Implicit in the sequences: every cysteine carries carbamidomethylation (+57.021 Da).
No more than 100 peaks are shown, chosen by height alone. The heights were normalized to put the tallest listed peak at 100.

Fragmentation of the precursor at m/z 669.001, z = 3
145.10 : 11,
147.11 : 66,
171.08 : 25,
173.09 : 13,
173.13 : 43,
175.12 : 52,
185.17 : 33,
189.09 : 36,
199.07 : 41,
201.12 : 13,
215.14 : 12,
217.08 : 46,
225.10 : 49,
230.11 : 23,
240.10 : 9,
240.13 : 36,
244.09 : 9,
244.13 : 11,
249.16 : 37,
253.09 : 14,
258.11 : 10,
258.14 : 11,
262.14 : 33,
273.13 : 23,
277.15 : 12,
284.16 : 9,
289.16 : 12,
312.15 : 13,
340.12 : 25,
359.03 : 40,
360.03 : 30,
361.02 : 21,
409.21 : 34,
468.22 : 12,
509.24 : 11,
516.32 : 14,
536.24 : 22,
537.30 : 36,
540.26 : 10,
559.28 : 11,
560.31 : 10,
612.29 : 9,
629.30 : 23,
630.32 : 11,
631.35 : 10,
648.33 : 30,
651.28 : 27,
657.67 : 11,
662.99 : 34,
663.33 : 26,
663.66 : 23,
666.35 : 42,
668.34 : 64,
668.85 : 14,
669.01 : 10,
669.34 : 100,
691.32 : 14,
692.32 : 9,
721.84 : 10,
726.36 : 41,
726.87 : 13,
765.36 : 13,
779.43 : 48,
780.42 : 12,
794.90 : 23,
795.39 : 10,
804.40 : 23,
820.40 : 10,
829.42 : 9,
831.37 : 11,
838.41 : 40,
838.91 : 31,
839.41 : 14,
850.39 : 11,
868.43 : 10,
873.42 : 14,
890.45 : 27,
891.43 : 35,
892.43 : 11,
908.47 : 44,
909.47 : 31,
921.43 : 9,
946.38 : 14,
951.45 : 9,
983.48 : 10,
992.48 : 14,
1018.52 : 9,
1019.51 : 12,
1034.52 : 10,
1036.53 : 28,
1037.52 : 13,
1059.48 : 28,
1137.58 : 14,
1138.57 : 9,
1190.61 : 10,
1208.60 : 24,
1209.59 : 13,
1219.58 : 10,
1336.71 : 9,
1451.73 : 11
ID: ESISHDKATQELEKFDK
Reliability: 99%
Calculated monoisotopic mass: 2003.9800 Da
Bond coverage: 15 of 16
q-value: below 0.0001
Organism: Dreissena polymorpha
Observed mass: 2003.981 Da
Residues whose order the peaks leave open: E1-S2
Identified fragments:
m/z 145.10: int(AT-28)
m/z 147.11: y1
m/z 173.09: int(AT)
m/z 173.13: int(SI-28)
m/z 189.09: a2
m/z 199.07: b2-18
m/z 201.12: int(SI)
m/z 217.08: b2
m/z 225.10: int(SH)
m/z 230.11: int(TQ)
m/z 240.10: int(QE-18)
m/z 240.13: int(EK-18)
m/z 244.13: y2-18
m/z 253.09: int(HD)
m/z 258.11: int(QE)
m/z 258.14: int(EK)
m/z 262.14: y2
m/z 312.15: b3-18
m/z 340.12: int(SHD)
m/z 409.21: y3
m/z 468.22: int(SHDK)
m/z 536.24: b5-18
m/z 537.30: y4
m/z 540.26: b10-18^2
m/z 559.28: y14^3
m/z 648.33: y5-18
m/z 651.28: b6-18
m/z 662.99: prec-18^3
m/z 663.33: prec-18^3+i
m/z 663.66: prec-18^3+2i
m/z 666.35: y5
m/z 726.36: y12^2
m/z 726.87: y12^2+i
m/z 779.43: y6
m/z 794.90: y13^2
m/z 829.42: y14-18^2
m/z 838.41: y14^2
m/z 838.91: y14^2+i
m/z 839.41: y14^2+2i
m/z 850.39: b8-18
m/z 868.43: b8
m/z 890.45: y7-18
m/z 891.43: y7-17
m/z 892.43: y7-17+i
m/z 908.47: y7
m/z 909.47: y7+i
m/z 921.43: b16-17^2
m/z 951.45: b9-18
m/z 1018.52: y8-18
m/z 1019.51: y8-17
m/z 1036.53: y8
m/z 1137.58: y9
m/z 1138.57: y9+i
m/z 1190.61: y10-18
m/z 1208.60: y10
m/z 1209.59: y10+i
m/z 1336.71: y11
m/z 1451.73: y12

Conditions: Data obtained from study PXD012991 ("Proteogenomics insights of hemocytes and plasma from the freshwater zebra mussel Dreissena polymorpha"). The biological source of the sample is Dreissena polymorpha. The protease used was trypsin. MS instrument: Q Exactive.